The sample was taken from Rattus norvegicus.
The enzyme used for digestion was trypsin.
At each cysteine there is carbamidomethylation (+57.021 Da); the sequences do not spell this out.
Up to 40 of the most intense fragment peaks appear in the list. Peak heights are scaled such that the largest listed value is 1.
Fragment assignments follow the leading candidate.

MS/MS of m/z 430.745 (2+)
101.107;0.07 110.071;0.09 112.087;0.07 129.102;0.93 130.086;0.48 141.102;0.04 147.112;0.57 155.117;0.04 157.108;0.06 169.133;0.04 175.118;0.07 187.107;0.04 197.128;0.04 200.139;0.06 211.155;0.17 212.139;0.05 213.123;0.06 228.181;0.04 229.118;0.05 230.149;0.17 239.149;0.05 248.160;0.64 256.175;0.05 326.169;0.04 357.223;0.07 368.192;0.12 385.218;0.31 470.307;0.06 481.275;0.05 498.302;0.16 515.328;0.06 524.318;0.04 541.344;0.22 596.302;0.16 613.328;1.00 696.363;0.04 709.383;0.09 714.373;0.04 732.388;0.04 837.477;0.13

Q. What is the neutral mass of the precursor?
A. It is 859.475 Da, since (m/z − 1.00728) × 2 gives that value.

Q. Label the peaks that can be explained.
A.
147.112 → y1
248.160 → y2
256.175 → b2
385.218 → b3
498.302 → b4
613.328 → b5
714.373 → b6
129.102 → y1-H2O
130.086 → y1-NH3
230.149 → y2-H2O
239.149 → b2-NH3
368.192 → b3-NH3
481.275 → b4-NH3
596.302 → b5-NH3
696.363 → b6-H2O
228.181 → a2
357.223 → a3
470.307 → a4
229.118 → internal VE
101.107 → imm K
112.087 → imm R-NH3

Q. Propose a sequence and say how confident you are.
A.
#1 RVELDTK - secure

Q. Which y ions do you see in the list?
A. y1 and y2.